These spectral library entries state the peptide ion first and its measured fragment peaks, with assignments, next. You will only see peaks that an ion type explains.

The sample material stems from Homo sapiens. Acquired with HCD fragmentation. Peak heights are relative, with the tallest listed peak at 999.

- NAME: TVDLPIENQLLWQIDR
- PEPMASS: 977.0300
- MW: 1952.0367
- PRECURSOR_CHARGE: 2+
# Ion m/z	relative abundance	ion
101.071	406	imm(Q)
173.128	222	a2
175.118	146	y1
183.149	187	internal LP-CO
201.123	313	b2
211.144	241	internal LP
244.093	112	internal EN
290.146	108	y2
316.150	999	b3
357.176	111	internal IEN
403.228	111	y3
531.289	224	y4
717.367	283	y5
762.912	378	y12++
830.449	166	y6
943.531	181	y7
1185.631	186	y9
1314.674	217	y10
1524.814	680	y12
END
Confidence: firm, 99%